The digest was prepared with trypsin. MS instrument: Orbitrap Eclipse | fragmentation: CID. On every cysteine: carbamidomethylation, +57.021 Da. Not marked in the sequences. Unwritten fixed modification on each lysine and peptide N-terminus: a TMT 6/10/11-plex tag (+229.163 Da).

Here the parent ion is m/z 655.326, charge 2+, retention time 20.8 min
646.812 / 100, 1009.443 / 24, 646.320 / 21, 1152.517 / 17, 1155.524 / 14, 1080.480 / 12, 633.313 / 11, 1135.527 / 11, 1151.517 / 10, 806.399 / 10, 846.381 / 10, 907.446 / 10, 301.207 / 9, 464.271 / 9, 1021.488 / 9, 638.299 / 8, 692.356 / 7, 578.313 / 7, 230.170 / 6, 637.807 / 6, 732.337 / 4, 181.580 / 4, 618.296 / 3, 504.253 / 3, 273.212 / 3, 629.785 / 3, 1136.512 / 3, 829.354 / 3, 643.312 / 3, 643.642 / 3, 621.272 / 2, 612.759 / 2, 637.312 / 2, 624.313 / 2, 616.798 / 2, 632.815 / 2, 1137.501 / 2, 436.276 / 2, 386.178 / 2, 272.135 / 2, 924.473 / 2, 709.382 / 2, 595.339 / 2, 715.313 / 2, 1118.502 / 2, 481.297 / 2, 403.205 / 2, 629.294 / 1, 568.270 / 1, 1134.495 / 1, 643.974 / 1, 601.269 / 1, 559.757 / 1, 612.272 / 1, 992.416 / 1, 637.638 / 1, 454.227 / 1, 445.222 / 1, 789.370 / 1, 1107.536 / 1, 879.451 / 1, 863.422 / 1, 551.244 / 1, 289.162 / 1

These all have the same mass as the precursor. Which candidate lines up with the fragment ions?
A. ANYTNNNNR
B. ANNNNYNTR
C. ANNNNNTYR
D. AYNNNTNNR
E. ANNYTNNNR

D; AYNNNTNNR.

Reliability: very strong, 99%
Ions assigned:
| m/z | ion |
|---|---|
| 230.170 | intact tag |
| 272.135 | y2-NH3 |
| 273.212 | a1 |
| 289.162 | y2 |
| 301.207 | b1 |
| 386.178 | y3-NH3 |
| 403.205 | y3 |
| 436.276 | a2 |
| 464.271 | b2 |
| 504.253 | y4 |
| 578.313 | b3 |
| 601.269 | y5-NH3 |
| 618.296 | y5 |
| 646.320 | parent-H2O(2+) |
| 646.812 | parent-NH3(2+) |
| 692.356 | b4 |
| 715.313 | y6-NH3 |
| 732.337 | y6 |
| 789.370 | b5-NH3 |
| 806.399 | b5 |
| 829.354 | y7-NH3 |
| 846.381 | y7 |
| 879.451 | a6 |
| 907.446 | b6 |
| 992.416 | y8-NH3 |
| 1009.443 | y8 |
| 1021.488 | b7 |
| 1107.536 | a8 |
| 1118.502 | b8-NH3 |
| 1135.527 | b8 |